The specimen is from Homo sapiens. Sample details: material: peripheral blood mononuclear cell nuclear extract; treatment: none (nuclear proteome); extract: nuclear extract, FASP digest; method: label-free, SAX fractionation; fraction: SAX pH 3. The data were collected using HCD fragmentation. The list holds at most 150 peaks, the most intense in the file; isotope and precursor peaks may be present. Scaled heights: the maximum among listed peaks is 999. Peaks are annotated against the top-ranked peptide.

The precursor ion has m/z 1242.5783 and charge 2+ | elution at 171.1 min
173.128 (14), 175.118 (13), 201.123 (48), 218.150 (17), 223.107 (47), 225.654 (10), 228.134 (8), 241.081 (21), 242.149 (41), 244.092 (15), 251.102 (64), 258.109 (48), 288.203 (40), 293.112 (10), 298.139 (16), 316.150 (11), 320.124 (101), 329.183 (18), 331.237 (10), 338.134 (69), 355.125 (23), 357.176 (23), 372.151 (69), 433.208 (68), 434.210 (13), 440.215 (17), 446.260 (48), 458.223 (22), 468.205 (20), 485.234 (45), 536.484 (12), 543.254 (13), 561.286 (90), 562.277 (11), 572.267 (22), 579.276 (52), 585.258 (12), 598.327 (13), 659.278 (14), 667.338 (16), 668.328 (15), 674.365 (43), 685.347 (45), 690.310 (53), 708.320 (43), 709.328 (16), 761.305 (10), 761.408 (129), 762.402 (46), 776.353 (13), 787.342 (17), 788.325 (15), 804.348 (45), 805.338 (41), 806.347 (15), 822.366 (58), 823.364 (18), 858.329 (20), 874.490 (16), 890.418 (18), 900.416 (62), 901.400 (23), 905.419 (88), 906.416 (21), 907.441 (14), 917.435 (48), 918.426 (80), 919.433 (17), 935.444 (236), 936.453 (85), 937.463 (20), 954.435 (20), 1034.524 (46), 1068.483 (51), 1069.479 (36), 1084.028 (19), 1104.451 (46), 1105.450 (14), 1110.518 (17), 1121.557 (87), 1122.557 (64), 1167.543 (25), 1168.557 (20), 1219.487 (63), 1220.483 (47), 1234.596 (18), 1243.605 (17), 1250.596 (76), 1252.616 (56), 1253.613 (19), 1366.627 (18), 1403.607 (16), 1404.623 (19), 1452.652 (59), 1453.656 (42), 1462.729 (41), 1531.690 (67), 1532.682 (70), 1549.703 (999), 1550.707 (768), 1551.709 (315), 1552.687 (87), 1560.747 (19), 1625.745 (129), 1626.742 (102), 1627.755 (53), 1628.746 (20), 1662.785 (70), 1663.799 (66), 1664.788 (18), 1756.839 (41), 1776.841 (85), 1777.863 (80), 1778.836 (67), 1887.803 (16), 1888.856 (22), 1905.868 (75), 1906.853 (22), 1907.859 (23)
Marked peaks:
- y2, 218.150
- y3, 331.237
- y4, 446.260
- y5, 561.286
- y6, 674.365
- y7, 761.408
- y8, 874.490
- y9, 1034.524
- y10, 1121.557
- y11, 1250.596
- y13, 1452.652
- y14, 1549.703
- y15, 1662.785
- y16, 1776.841
- y17, 1905.868
- b2, 251.102
- b3, 338.134
- b5, 579.276
- b6, 708.320
- b7, 822.366
- b8, 935.444
- y2-NH3, 201.123
- y14-H2O, 1531.690
- y14-NH3, 1532.682
- y17-NH3, 1888.856
- b3-H2O, 320.124
- b4-H2O, 433.208
- b6-H2O, 690.310
- b7-H2O, 804.348
- b7-NH3, 805.338
- b8-H2O, 917.435
- b8-NH3, 918.426
- a2, 223.107
- int. NL, 228.134
- int. LQ, 242.149
- int. EN, 244.092
- int. QE, 258.109
- int. SLD-H2O, 298.139
- int. SLD, 316.150
- int. SLQ, 329.183
- int. ENL, 357.176
- int. QEN, 372.151
- int. SLQE, 458.223
- int. LQEN, 485.234
- b4-H2O isotope, 434.210
- b6 isotope, 709.328
- b7-NH3 isotope, 806.347
- b7 isotope, 823.364
- b8-NH3 isotope, 919.433
- b8 isotope, 936.453
- b8 2nd isotope, 937.463
- y10 isotope, 1122.557
- y13 isotope, 1453.656
- y14 isotope, 1550.707
- y14 2nd isotope, 1551.709
- y15 isotope, 1663.799
- y15 2nd isotope, 1664.788
Possible sequences:
  SYSLQENLPSDESC(cam)LSLDDLAK	0.99
Bond coverage: 17 of 21
Protein: Consortin (CNST, Q6PJW8)
Position in protein: 585-606
Protein's organism: Homo sapiens
Measured neutral mass: 2483.142 Da
Order not shown by the fragments: S1-Y2, L4-Q5, S10-D11, A21-K22